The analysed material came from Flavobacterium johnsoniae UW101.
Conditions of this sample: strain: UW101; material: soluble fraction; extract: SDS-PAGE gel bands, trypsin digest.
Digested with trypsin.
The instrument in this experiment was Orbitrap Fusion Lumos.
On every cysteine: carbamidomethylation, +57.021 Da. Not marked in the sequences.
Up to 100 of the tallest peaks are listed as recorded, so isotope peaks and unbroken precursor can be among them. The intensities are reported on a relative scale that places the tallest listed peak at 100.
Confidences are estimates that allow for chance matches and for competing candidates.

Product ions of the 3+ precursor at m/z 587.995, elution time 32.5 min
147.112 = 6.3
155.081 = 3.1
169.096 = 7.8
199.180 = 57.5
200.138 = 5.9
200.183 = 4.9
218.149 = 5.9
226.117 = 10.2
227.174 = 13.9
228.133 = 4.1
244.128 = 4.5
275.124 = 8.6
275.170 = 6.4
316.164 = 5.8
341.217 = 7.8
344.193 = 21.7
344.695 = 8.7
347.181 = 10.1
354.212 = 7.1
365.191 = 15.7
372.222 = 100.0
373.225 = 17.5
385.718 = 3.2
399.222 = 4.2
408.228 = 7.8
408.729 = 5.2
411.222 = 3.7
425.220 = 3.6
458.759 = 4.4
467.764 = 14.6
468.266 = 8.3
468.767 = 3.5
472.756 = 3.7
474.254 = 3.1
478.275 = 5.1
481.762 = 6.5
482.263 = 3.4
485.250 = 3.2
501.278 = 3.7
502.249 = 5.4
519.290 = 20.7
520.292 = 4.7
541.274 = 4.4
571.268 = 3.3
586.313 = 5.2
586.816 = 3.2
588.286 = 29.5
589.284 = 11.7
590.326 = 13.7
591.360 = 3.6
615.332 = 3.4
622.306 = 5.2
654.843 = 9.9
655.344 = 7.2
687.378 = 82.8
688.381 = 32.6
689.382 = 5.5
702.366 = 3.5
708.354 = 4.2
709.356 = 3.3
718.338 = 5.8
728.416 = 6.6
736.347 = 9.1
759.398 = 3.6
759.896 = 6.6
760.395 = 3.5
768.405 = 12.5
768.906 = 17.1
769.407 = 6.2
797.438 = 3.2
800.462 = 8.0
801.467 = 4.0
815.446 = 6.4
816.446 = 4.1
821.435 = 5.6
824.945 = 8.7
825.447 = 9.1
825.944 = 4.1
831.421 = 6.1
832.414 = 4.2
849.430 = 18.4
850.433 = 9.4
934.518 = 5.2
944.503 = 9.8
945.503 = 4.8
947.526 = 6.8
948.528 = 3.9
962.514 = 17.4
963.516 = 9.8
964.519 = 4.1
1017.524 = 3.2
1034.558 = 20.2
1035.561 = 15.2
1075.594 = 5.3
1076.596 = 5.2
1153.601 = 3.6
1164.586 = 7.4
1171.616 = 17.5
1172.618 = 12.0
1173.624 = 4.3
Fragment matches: y1 (147.112); y2 (218.149); y3 (275.170); y4 (372.222); y5 (519.290); y6 (590.326); y7 (687.378); y7^2+ (344.193); y8 (800.462); y9 (947.526); y10 (1034.558); y11 (1171.616); y11^2+ (586.313); y12^2+ (654.843); y14^2+ (768.405); y15^2+ (824.945); b2 (227.174); b3 (341.217); b5 (591.360); b6 (728.416); b7 (815.446); b7^2+ (408.228); b8 (962.514); b8^2+ (481.762); b9 (1075.594); y2-18 (200.138); y4-18 (354.212); y11-18 (1153.601); y14-18^2+ (759.398); y14-17^2+ (759.896); b7-18 (797.438); b7-18^2+ (399.222); b8-18 (944.503); b8-18^2+ (472.756); a2 (199.180); a8 (934.518); internal PG (155.081); internal PA (169.096); internal PGA (226.117); internal IN (228.133); internal HH (275.124); internal PAF (316.164); internal NIH (365.191); internal INIH (478.275); internal HSFL (485.250); internal NIHH (502.249); internal PAFPGA (541.274); a2 isotope (200.183); y7^2+ isotope (344.695); y4 isotope (373.225); b7^2+ isotope (408.729); b8^2+ isotope (482.263); y5 isotope (520.292); y11^2+ isotope (586.816); y12^2+ isotope (655.344); y7 isotope (688.381); y7 2nd isotope (689.382); y14-17^2+ isotope (760.395); y14^2+ isotope (768.906); y14^2+ 2nd isotope (769.407); y8 isotope (801.467); b7 isotope (816.446); y15^2+ isotope (825.447); y15^2+ 2nd isotope (825.944); b8-18 isotope (945.503); y9 isotope (948.528); b8 isotope (963.516); b8 2nd isotope (964.519); y10 isotope (1035.561); b9 isotope (1076.596); y11 isotope (1172.618); y11 2nd isotope (1173.624)
Sequences that fit:
1) IINIHHSFLPAFPGAK: 99%
Mods: none | Theoretical neutral mass: 1760.9726 Da | Bond coverage: 15 of 15 | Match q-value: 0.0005 | Source protein: Formyltetrahydrofolate deformylase (purU, A5FHG8) | Residues: 188-203 | Residues the ladder does not order: none